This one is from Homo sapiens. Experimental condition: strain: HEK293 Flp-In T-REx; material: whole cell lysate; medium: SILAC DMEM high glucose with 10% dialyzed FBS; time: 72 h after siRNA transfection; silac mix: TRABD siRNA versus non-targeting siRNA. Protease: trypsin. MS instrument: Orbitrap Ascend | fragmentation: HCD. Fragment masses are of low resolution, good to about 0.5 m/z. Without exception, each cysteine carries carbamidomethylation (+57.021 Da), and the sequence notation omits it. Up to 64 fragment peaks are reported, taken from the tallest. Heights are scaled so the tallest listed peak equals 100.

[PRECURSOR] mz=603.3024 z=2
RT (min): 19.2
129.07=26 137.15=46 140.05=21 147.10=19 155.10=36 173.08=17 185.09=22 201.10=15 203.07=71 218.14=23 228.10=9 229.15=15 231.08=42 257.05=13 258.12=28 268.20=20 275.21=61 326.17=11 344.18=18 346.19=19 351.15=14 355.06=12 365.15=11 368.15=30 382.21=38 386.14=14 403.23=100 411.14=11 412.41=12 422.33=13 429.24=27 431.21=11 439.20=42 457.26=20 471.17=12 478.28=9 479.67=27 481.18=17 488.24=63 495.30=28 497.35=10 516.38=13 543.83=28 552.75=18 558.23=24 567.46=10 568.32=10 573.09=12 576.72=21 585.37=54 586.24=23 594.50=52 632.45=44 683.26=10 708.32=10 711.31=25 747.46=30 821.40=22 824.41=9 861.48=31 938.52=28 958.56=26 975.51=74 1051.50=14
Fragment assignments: y1 = 155.10; y2 = 268.20; y3 = 382.21; y4 = 495.30; y5 = 632.45; y6 = 747.46; y7 = 861.48; y8 = 975.51; y8^2 = 488.24; y9^2 = 552.75; b2 = 231.08; b6 = 711.31; b7 = 824.41; b8 = 938.52; b9 = 1051.50; y1-H2O = 137.15; y4-NH3 = 478.28; a2 = 203.07; a6 = 683.26; a4 or y7^2 = 431.21; parent-H2O^2 = 594.50
Assignment: TENNDHINLK(+8)
P(correct): 0.99
Next best: -
Formula: C43[13C]6H80N14[15N]2O19; Calculated monoisotopic mass: 1204.5928 Da; Intensity explained: 43%; Backbone bonds with an ion: 9 of 9; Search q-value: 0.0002; Protein match: Small ubiquitin-related modifier 2 (SUMO2, P61956); Residues: 12-21; Organism: Homo sapiens; Observed mass: 1204.590 Da